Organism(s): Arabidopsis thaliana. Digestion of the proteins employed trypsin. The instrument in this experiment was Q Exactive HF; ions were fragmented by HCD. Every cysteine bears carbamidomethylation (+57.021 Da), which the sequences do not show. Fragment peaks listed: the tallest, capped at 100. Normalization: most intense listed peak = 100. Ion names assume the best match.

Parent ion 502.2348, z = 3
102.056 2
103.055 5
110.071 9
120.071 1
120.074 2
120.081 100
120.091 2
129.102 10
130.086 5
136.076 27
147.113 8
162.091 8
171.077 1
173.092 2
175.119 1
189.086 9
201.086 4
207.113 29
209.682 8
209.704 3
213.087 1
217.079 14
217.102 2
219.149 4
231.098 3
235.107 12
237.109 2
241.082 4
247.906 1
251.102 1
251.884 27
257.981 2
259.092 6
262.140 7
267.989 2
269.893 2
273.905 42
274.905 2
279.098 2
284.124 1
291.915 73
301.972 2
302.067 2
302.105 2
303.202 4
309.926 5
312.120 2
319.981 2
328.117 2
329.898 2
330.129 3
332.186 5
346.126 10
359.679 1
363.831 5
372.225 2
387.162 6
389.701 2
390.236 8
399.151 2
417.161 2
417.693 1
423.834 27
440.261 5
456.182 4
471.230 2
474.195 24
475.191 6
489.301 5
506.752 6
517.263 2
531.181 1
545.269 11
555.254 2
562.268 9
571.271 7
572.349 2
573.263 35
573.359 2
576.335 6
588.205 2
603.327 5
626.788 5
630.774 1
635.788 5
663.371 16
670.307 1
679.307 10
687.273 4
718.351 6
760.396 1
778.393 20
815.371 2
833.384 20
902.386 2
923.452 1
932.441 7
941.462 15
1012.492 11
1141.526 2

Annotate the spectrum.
{"147.113": "y1", "262.140": "y2", "390.236": "y3", "489.301": "y4", "576.335": "y5", "663.371": "y6", "332.186": "y6^2", "778.393": "y7", "389.701": "y7^2", "941.462": "y8", "471.230": "y8^2", "1012.492": "y9", "506.752": "y9^2", "1141.526": "y10", "571.271": "y10^2", "635.788": "y11^2", "679.307": "y12^2", "235.107": "b2", "129.102": "y1-H2O", "130.086": "y1-NH3", "372.225": "y3-H2O", "760.396": "y7-H2O", "923.452": "y8-H2O", "562.268": "y10-H2O^2", "626.788": "y11-H2O^2", "670.307": "y12-H2O^2", "475.191": "b4-H2O", "207.113": "a2", "173.092": "int. EA-CO", "189.086": "int. SE-CO", "201.086": "int. EA", "217.079": "int. SE", "231.098": "int. EE-CO", "241.082": "int. EE-H2O", "251.102": "int. YD-CO", "259.092": "int. EE", "279.098": "int. YD", "312.120": "int. EEA-H2O", "330.129": "int. EEA", "346.126": "int. SEE", "417.161": "int. SEEA", "102.056": "immonium E", "120.081": "immonium F", "136.076": "immonium Y"}

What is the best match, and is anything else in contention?
FSEEAYDSSVKDK, probability 90%
Probable co-eluting peptide: RDDSVVDDYHGVK (3+), giving y3 303.202, b3 387.162, y4 440.261, b4 474.195, b5 573.263, y5 603.327, y6 718.351, b8 902.386, y8 932.441